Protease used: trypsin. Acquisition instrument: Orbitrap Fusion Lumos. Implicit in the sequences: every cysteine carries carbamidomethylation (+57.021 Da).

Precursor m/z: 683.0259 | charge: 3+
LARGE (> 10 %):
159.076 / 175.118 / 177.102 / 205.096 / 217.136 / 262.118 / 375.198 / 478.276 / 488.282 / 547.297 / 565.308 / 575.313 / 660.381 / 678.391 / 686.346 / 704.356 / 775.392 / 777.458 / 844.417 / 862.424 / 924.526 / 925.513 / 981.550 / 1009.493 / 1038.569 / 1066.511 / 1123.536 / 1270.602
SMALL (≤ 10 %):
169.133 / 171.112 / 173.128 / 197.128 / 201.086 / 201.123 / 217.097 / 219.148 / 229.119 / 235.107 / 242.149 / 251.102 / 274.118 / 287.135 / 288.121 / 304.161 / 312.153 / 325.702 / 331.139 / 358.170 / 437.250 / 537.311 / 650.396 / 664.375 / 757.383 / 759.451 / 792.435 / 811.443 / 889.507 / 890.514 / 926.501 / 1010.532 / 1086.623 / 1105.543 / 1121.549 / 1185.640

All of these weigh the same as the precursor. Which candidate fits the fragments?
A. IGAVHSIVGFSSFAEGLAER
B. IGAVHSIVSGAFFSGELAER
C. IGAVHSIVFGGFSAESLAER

The answer is IGAVHSIVFGGFSAESLAER, option C. Matches (b and y ions) = 13 for A, 11 for B and 22 for C.

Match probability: 99%
Labelled peaks:
y1: 175.118
y2: 304.161
y3: 375.198
y4: 488.282
y5: 575.313
y6: 704.356
y7: 775.392
y8: 862.424
y9: 1009.493
y10: 1066.511
y11: 1123.536
y12: 1270.602
b2: 171.112
b3: 242.149
b5: 478.276
b6: 565.308
b7: 678.391
b8: 777.458
b9: 924.526
b10: 981.550
b11: 1038.569
b12: 1185.640
y2-NH3: 287.135
y3-NH3: 358.170
y6-H2O: 686.346
y7-H2O: 757.383
y8-H2O: 844.417
b6-H2O: 547.297
b7-H2O: 660.381
b8-H2O: 759.451
a6: 537.311
a7: 650.396
int SA: 159.076
int SI-CO: 173.128
int FG-CO: 177.102
int AE: 201.086
int SI: 201.123
int FG: 205.096
int FS-H2O: 217.097
int FS: 235.107
int FGG: 262.118
int SAE: 288.121
int VHSI: 437.250